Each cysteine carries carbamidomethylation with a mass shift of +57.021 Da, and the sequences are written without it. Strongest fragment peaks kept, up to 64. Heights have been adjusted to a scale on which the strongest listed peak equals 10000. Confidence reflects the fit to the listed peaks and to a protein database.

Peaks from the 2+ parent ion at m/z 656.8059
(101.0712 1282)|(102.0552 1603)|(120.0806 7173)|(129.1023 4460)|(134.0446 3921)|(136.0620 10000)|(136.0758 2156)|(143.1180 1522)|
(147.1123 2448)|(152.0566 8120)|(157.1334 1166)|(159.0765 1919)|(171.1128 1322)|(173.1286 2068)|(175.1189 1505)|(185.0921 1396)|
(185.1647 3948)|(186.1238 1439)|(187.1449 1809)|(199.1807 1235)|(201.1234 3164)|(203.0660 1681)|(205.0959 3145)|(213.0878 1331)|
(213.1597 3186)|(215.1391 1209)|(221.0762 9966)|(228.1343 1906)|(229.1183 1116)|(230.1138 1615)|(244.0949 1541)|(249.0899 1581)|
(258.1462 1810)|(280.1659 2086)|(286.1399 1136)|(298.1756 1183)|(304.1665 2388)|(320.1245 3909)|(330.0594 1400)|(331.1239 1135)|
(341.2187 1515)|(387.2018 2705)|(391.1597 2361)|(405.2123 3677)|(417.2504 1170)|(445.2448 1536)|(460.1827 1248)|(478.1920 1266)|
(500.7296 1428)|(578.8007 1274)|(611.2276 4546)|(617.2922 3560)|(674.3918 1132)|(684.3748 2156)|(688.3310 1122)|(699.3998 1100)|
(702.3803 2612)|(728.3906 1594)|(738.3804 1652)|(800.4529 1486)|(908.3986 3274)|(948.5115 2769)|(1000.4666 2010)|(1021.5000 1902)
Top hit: FGVTPSIFGDASD
Match probability: 0.99
Close rivals: none found
Modifications: none
Error: -0.8 ppm
Explained intensity: 43%
Cleavages seen: 7 of 12
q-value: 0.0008
Protein: OmpA family protein (DWX27_06550, A0A3E4I2T6)
Protein's organism: Bacteroides intestinalis
Peptide ends: one end was not made by the enzyme
Order taken from the database: F1-G2, P5-I7, F8-D10
Labelled peaks: 134.04 -> y1 +D, 221.08 -> y2 +S, 611.23 -> y6, 908.40 -> y9 +PSI, 205.10 -> b2 +FG, 304.17 -> b3 +V, 405.21 -> b4 +T, 702.38 -> b7 +PSI, 1021.50 -> b10 +FGD, 203.07 -> y2-H2O, 387.20 -> b4-H2O, 684.37 -> b7-H2O, 258.15 -> int(GVT), 280.17 -> int(VTP-H2O), 286.14 -> int(TPS), 298.18 -> int(VTP), 320.12 -> int(FGD), 331.12 -> int(GDAS), 391.16 -> int(FGDA), 445.24 -> int(PSIF), 617.29 -> int(PSIFGD), 120.08 -> F immonium

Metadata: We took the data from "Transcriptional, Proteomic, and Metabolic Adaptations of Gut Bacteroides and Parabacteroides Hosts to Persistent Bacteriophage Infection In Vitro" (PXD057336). Digestion was done with trypsin. The peptide ions were fragmented by HCD; the mass spectrometer was Orbitrap Exploris 480.